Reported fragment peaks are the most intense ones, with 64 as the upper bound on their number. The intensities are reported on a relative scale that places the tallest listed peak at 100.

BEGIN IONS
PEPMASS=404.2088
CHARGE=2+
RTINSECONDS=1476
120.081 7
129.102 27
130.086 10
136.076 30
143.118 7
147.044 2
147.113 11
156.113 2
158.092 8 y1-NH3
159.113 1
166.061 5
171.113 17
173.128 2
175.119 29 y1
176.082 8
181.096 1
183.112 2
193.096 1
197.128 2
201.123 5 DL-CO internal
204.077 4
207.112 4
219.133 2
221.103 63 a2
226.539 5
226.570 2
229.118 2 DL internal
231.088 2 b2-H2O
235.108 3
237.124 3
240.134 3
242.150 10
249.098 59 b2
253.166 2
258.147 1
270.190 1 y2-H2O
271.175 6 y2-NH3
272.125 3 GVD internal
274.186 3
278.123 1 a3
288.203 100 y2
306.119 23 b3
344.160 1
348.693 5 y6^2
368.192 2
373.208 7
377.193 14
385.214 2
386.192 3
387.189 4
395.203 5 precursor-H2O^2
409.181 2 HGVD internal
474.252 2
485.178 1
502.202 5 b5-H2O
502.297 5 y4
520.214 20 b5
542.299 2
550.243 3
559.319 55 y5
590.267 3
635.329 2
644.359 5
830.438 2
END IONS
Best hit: (pyro)-QHGVDLR
Estimated probability: 99%
PTMs: cyclisation to pyroglutamate on the N-terminus
Molecular formula: C34H54N12O11
Share of listed intensity explained: 63%
Bonds covered: 5 of 6
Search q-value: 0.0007
Precursor neutral mass: 806.403 Da

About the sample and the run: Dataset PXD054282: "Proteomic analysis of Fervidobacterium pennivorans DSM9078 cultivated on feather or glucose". organism=Fervidobacterium pennivorans DSM 9078. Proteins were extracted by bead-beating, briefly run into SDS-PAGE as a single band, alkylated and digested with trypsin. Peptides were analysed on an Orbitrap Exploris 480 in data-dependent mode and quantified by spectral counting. Sample details: strain: DSM 9078; genome: CP003260. Peptides were generated by digestion with trypsin. Which instrument? Orbitrap Exploris 480.